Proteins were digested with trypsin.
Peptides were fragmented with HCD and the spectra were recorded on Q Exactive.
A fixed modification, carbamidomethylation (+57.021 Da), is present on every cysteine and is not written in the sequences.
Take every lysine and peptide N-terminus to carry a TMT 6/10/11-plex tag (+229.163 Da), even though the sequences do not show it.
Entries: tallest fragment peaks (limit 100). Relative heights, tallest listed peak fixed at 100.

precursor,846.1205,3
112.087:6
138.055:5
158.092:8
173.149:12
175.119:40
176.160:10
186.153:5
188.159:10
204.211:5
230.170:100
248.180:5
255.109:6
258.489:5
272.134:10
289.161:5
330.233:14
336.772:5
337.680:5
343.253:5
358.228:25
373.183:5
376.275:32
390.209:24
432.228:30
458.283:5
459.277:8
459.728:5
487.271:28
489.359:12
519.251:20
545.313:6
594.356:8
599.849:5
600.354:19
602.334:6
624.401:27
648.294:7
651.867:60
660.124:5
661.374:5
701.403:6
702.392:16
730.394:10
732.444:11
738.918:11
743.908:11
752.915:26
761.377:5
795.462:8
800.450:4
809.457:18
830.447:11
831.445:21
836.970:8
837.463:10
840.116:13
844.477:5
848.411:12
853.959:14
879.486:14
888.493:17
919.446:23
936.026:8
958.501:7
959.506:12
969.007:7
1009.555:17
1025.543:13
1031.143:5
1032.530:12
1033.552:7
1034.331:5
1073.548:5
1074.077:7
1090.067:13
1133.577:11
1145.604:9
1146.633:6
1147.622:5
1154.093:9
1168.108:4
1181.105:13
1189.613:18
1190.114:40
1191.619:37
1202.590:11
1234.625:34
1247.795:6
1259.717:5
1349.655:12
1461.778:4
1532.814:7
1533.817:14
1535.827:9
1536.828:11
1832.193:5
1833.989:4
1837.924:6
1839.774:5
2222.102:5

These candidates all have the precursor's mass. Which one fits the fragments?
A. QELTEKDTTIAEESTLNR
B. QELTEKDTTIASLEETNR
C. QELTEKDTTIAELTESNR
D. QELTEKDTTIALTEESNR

The answer is B. For the b and y ions, the match counts are 22 for A, 29 for B, 22 for C and 22 for D.

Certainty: 99%
Ion assignments:
imm(R-NH3)	112.087
y1-NH3	158.092
y1	175.119
intact tag	230.170
y2-NH3	272.134
y2	289.161
a1	330.233
b1	358.228
y3-NH3	373.183
y3	390.209
a2	459.277
b2	487.271
y4	519.251
b6 2+	594.356
b3	600.354
y5	648.294
b7 2+	651.867
b4	701.403
b8 2+	702.392
b9-H2O 2+	743.908
b9 2+	752.915
y6	761.377
b10-H2O 2+	800.450
b10 2+	809.457
b5	830.447
parent-H2O 3+	840.116
y7	848.411
y13 2+	853.959
b12-H2O 2+	879.486
b12 2+	888.493
y8	919.446
b13-H2O 2+	936.026
y15 2+	969.007
b14 2+	1009.555
y16 2+	1025.543
y9	1032.530
b15 2+	1074.077
y17 2+	1090.067
y10	1133.577
y11	1234.625
y12	1349.655
Probable co-eluting peptide: SDLGQLDNEIK [z=2] - y1 376.275, b2 432.228, y2 489.359, b3 545.313, b4 602.334, b5 730.394, y4 732.444, b7 958.501